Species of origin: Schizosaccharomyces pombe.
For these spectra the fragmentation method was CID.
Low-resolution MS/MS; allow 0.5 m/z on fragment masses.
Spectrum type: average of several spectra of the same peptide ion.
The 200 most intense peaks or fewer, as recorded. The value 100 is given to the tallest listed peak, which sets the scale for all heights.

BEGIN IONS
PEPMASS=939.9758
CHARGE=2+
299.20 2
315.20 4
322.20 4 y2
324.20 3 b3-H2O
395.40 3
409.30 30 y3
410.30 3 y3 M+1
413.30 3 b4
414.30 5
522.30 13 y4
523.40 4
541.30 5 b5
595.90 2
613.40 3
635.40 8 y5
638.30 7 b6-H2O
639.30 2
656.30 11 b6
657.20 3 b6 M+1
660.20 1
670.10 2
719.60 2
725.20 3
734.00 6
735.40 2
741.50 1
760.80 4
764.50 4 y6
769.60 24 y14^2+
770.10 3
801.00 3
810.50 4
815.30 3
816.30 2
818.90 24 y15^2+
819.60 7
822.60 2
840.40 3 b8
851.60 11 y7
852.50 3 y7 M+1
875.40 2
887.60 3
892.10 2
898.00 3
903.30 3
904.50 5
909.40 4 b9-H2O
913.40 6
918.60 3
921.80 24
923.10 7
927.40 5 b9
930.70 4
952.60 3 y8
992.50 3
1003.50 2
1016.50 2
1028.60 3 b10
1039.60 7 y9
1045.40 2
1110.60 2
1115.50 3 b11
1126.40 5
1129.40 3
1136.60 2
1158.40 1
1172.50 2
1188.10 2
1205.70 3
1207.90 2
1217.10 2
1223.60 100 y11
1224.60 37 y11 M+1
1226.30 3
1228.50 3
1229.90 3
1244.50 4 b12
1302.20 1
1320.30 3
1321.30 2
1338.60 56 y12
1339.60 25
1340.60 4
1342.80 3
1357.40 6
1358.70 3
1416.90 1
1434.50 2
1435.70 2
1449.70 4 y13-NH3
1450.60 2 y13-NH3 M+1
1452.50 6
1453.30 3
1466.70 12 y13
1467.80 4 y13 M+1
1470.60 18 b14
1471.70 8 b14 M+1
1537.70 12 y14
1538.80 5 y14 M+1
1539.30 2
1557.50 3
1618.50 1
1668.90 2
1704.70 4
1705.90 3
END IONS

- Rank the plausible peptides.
  EIVAQDPSSTSELLSFR (0.99)

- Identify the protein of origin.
  Elongation factor Ts, mitochondrial (tsf1, Q9HGL5), residues 254 to 270.

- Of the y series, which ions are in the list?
  y2, y3, y4, y5, y6, y7, y8, y9, y11, y12, y13, y14 and y15.

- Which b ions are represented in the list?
  b4, b5, b6, b8, b9, b10, b11, b12 and b14.